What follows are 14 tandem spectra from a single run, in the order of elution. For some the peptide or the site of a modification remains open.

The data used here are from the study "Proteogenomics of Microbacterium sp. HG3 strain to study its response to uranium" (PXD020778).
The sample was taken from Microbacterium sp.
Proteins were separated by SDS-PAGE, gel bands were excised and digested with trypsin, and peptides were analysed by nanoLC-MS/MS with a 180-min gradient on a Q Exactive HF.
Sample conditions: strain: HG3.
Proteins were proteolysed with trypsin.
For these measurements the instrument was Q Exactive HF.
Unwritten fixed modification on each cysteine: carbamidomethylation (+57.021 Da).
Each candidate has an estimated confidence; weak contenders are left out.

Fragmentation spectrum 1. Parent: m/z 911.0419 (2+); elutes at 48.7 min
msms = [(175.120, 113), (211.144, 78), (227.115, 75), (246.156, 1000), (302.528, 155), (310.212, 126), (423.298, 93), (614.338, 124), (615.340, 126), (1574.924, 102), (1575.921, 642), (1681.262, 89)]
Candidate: LPVILLVNKTDRPDAR at M+1
Est. probability: 90%
Runners-up: none close
Observed mass: 1820.069 Da (M+1 peak)
Marked peaks: 175.120 = y1 | 211.144 = b2 | 246.156 = y2 | 310.212 = b3 | 423.298 = b4 | 614.338 = y5 | 615.340 = y5 isotope | 1574.924 = b14 | 1575.921 = b14 isotope

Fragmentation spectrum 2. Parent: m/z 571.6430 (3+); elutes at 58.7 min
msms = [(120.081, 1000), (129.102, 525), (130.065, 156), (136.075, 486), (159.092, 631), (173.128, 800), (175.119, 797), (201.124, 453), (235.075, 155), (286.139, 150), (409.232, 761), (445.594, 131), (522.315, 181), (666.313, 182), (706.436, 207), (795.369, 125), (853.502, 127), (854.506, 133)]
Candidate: ISM(ox)VFQHFALLPHR at M+1
Est. probability: 90%
Runners-up: none close
Observed mass: 1711.907 Da (M+1 peak)
Marked peaks: 120.081 = immonium F | 173.128 = a2 | 175.119 = y1 | 201.124 = b2 | 235.075 = internal SM(ox) | 409.232 = y3 | 522.315 = y4 | 706.436 = y6 | 853.502 = y7 | 854.506 = y7 isotope

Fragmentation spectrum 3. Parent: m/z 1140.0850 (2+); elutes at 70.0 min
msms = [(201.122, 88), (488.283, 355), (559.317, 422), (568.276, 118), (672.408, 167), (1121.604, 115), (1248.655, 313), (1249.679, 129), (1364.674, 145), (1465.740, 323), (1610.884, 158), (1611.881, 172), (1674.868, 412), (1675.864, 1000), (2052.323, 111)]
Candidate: VTAGTSSPLTDGATM(ox)SLLAGGGAVK at M+1
Est. probability: 90%
Runners-up: none close
Observed mass: 2278.155 Da (M+1 peak)
Marked peaks: 201.122 = b2 | 488.283 = y6 | 559.317 = y7 | 672.408 = y8 | 1248.655 = y14 | 1674.868 = y18 | 1675.864 = y18 isotope

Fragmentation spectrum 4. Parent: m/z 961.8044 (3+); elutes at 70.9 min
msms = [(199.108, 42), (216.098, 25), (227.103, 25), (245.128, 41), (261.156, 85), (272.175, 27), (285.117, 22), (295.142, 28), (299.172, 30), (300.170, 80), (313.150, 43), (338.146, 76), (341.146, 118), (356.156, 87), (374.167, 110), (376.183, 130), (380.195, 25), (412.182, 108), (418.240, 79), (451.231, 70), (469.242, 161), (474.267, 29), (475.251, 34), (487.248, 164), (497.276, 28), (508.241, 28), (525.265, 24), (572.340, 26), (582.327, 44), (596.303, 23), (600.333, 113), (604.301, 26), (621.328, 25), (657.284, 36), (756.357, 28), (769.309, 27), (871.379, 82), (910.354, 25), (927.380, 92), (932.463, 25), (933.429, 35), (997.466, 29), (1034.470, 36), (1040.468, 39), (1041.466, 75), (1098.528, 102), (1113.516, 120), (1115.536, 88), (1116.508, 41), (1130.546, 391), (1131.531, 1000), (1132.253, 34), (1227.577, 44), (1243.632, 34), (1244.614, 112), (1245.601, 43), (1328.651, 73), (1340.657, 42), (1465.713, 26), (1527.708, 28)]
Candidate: GSASAIISANGGEPENALIPTNTNEVN(deam)GGK
Est. probability: 90%
Runners-up: none close
From protein: ABC transporter substrate-binding protein (MLI01_17770, A0A4Y4B843); Observed mass: 2882.391 Da
Marked peaks: 199.108 = internal PT | 216.098 = b3 | 227.103 = internal EP | 261.156 = y3 | 285.117 = b4-H2O | 295.142 = internal PTN-H2O | 299.172 = internal NAL | 313.150 = internal PTN | 341.146 = internal PEN | 356.156 = b5-H2O | 374.167 = b5 | 376.183 = y4 | 412.182 = internal PENA | 469.242 = b6-H2O | 475.251 = y5 | 487.248 = b6 | 525.265 = internal PENAL | 572.340 = a7 | 582.327 = b7-H2O | 600.333 = b7 | 604.301 = y6 | 657.284 = internal PTNTNE | 933.429 = y9 | 997.466 = y20-H2O^2 | 1034.470 = y10 | 1113.516 = y11-H2O | 1115.536 = b13 | 1131.531 = y11 | 1227.577 = y12-NH3 | 1244.614 = y12 | 1340.657 = y13-NH3

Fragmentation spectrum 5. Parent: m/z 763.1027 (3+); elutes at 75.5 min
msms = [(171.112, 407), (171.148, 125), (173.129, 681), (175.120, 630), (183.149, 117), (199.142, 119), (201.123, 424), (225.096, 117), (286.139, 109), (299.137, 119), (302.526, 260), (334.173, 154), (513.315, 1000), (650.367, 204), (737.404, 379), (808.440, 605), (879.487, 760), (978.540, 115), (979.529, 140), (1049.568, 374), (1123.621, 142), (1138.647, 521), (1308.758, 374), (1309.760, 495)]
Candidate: SLTLIREPLDVAVAASHPLAGR at M+1
Est. probability: 90%
Runners-up: none close
Observed mass: 2286.286 Da (M+1 peak)
Marked peaks: 171.112 = internal VA | 173.129 = a2 | 175.120 = y1 | 201.123 = b2 | 225.096 = internal SH | 286.139 = internal DVA | 513.315 = y5 | 650.367 = y6 | 737.404 = y7 | 808.440 = y8 | 879.487 = y9 | 978.540 = y10 | 1049.568 = y11 | 1138.647 = b10 | 1308.758 = b12 | 1309.760 = b12 isotope

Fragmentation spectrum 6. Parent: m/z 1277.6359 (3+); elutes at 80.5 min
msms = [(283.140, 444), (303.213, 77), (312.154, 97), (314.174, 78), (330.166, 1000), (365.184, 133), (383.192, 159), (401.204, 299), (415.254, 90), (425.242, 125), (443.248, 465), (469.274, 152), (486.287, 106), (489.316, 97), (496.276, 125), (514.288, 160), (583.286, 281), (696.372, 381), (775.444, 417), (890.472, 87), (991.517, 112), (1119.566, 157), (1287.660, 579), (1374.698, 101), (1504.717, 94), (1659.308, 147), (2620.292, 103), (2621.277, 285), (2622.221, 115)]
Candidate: SIELAPGQTAQLPNGLGSVTFEDESPAGATDASQSVKR at M+2
Est. probability: 45%
Runners-up: SIELAPGQTAQLPN(deam)GLGSVTFEDESPAGATDASQSVKR at M+1 (prob. 40%)
The 1 Da shift has two readings: isotope or deamidation.
Observed mass: 3829.886 Da (M+2 peak)
Marked peaks (top candidate): 283.140 = internal PGQ | 303.213 = y2 | 312.154 = b3-H2O | 314.174 = internal ELA | 330.166 = b3 | 415.254 = a4 | 425.242 = b4-H2O | 443.248 = b4 | 489.316 = y4 | 496.276 = b5-H2O | 514.288 = b5 | 583.286 = internal PGQTAQ | 775.444 = y7 | 890.472 = y8 | 991.517 = y9 | 1119.566 = y11 | 1287.660 = y13 | 1374.698 = y14 | 2620.292 = y26 | 2621.277 = b26-H2O | 2622.221 = b26-NH3

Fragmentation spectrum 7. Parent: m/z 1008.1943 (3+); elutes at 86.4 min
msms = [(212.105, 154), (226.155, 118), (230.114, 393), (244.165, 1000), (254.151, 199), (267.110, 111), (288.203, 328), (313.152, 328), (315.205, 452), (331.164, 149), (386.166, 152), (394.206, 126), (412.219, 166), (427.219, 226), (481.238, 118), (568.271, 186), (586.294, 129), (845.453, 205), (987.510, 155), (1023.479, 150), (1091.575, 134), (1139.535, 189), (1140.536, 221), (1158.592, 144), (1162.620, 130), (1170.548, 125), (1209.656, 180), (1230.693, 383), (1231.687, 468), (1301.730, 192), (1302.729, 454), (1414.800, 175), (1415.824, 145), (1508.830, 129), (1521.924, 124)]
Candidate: VTAGTSSPLTDGATM(ox)SLLAGGGAVKEFGLAPK at M+2
Est. probability: 60%
Runners-up: none close
Observed mass: 3021.561 Da (M+2 peak)
Marked peaks: 212.105 = internal TAG-H2O | 226.155 = y2-H2O | 230.114 = internal TAG | 244.165 = y2 | 254.151 = b3-H2O | 315.205 = y3 | 331.164 = internal TAGT | 412.219 = b5-H2O | 427.219 = internal PLTD | 1230.693 = y13 | 1231.687 = y13 isotope | 1301.730 = y14 | 1302.729 = y14 isotope

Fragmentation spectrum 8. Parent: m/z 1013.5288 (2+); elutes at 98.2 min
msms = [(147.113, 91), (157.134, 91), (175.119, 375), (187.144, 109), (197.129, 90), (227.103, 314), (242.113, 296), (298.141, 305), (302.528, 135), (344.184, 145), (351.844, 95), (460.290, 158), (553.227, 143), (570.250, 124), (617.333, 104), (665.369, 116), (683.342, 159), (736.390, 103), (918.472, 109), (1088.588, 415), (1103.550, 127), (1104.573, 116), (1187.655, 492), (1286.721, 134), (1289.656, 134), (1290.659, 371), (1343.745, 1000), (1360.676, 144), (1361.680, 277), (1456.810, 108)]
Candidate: TLELAHAWTQDAIDALTR at M+1
Est. probability: 90%
Runners-up: none close
Observed mass: 2025.043 Da (M+1 peak)
Marked peaks: 175.119 = y1 | 187.144 = a2 | 197.129 = b2-H2O | 344.184 = b3 | 460.290 = y4 | 665.369 = b6 | 736.390 = b7 | 1103.550 = y10 | 1289.656 = y11 | 1290.659 = y11 isotope | 1360.676 = y12 | 1361.680 = y12 isotope

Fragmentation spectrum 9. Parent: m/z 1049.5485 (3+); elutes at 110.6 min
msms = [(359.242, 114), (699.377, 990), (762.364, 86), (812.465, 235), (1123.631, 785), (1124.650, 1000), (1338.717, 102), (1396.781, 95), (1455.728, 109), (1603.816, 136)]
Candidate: VLDDAGALRPMDTVFFGGGTPTLLPAGDLAR at M+3
Est. probability: 60%
Runners-up: none close
Observed mass: 3145.624 Da (M+3 peak)
Marked peaks: 359.242 = y3 | 699.377 = y7 | 812.465 = y8 | 1123.631 = y11 | 1338.717 = y14

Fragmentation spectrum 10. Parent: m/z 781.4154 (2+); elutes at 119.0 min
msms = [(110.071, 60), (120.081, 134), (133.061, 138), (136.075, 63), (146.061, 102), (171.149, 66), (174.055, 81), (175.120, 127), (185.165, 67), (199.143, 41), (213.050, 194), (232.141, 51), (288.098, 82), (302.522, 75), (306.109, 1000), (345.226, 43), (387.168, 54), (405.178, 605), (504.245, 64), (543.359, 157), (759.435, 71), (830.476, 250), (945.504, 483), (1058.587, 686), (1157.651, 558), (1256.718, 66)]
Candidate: DW(kyn)VVIDATDVVLGR
Est. probability: 90%
Runners-up: none close
From protein: 50S ribosomal protein L13 (rplM, A0ACD4B998); Observed mass: 1560.816 Da
Marked peaks: 171.149 = internal VV-CO | 175.120 = y1 | 199.143 = internal VV | 232.141 = y2 | 288.098 = b2-H2O | 306.109 = b2 | 345.226 = y3 | 387.168 = b3-H2O | 405.178 = b3 | 504.245 = b4 | 543.359 = y5 | 759.435 = y7 | 830.476 = y8 | 945.504 = y9 | 1058.587 = y10 | 1157.651 = y11 | 1256.718 = y12

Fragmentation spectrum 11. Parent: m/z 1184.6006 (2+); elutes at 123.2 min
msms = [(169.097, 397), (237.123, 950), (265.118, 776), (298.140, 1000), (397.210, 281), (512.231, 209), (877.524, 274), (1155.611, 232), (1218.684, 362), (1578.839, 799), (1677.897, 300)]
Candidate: TYEPAEVDMINQVFAGLTLQK at M+1
Est. probability: 60%
Runners-up: none close
Observed mass: 2367.187 Da (M+1 peak)
Marked peaks: 169.097 = internal PA | 237.123 = a2 | 265.118 = b2 | 298.140 = internal EPA | 397.210 = internal PAEV | 877.524 = y8 | 1218.684 = y11

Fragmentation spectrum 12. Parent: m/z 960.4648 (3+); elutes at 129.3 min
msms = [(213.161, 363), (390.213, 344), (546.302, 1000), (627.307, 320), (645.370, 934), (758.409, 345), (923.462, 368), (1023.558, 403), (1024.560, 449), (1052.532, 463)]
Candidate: AVAGEAGAPFYSISGSDFVEMFVGVGASR at M+1
Est. probability: 60%
Runners-up: none close
Observed mass: 2878.373 Da (M+1 peak)
Marked peaks: 390.213 = y4 | 546.302 = y6 | 627.307 = b8 | 645.370 = y7 | 923.462 = y9 | 1052.532 = y10

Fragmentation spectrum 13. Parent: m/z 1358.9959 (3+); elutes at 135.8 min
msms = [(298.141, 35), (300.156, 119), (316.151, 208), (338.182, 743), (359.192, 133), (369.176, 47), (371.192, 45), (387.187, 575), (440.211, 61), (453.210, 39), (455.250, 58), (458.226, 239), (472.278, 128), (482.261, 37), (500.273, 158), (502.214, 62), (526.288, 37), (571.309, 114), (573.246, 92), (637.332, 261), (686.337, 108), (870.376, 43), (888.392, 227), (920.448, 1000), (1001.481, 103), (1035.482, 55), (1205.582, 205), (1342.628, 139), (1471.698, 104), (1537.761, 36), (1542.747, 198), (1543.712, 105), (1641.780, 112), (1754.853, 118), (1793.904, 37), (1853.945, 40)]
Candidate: ISDALADSDISSSVSAALEETSAVLVAEHGLDPADLADYR at M+1
Est. probability: 90%
Runners-up: none close
Observed mass: 4073.966 Da (M+1 peak)
Marked peaks: 298.141 = b3-H2O | 300.156 = internal DAL | 316.151 = b3 | 338.182 = y2 | 359.192 = a4 | 369.176 = b4-H2O | 371.192 = internal DALA | 387.187 = b4 | 453.210 = y3 | 472.278 = a5 | 482.261 = b5-H2O | 500.273 = b5 | 571.309 = b6 | 637.332 = y5 | 686.337 = b7 | 870.376 = b9-H2O | 888.392 = b9 | 920.448 = y8 | 1001.481 = b10 | 1035.482 = y9 | 1205.582 = y11 | 1342.628 = y12 | 1471.698 = y13 | 1641.780 = y15 | 1853.945 = y17

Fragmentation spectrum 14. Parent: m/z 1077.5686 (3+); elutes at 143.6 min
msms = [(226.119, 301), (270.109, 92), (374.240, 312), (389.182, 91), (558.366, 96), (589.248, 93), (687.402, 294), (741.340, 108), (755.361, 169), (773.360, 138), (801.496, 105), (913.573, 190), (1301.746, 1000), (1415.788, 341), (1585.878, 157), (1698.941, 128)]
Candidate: ASESVDAILSGGDEVTLGLNPQYLIEALGAVK at M+1
Est. probability: 90%
Runners-up: none close
From protein: DNA polymerase III subunit beta (dnaN, A0ACD4B5K2); Observed mass: 3229.684 Da (M+1 peak)
Marked peaks: 226.119 = internal PQ | 270.109 = b3-H2O | 374.240 = y4 | 389.182 = internal PQY | 558.366 = y6 | 589.248 = b6 | 687.402 = y7 | 755.361 = b8-H2O | 773.360 = b8 | 913.573 = y9 | 1301.746 = y12 | 1415.788 = y13 | 1585.878 = y15